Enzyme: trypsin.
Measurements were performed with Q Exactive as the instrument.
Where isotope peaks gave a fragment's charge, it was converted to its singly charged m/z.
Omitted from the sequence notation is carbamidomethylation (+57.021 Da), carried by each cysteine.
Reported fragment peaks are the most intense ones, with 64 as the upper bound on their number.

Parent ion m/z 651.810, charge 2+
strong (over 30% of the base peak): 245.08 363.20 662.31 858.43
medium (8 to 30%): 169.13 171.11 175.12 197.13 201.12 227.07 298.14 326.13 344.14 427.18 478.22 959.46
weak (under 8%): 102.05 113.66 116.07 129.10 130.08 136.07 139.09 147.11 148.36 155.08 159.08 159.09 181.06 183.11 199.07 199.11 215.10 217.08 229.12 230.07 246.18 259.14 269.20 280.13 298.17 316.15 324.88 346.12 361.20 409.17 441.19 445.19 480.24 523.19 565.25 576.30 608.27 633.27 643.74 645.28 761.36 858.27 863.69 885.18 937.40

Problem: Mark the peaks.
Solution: 102.05 a1; 169.13 internal-PV-28; 171.11 internal-TP-28; 175.12 y1; 183.11 internal-VT-18; 197.13 internal-PV; 199.11 internal-TP; 201.12 internal-VT; 215.10 internal-DV; 217.08 a2; 227.07 b2-18; 245.08 b2; 259.14 y2-17; 298.17 internal-VTP; 316.15 a3; 326.13 b3-18; 344.14 b3; 363.20 y3; 427.18 b4-18; 445.19 b4; 478.22 y4; 480.24 y9^2; 565.25 y5; 645.28 y6-17; 662.31 y6; 858.43 y8; 959.46 y9

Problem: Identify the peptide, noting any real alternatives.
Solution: EDVTPVPSDSTR
Chance of being right: 0.99

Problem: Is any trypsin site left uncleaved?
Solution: Missed cleavages: none.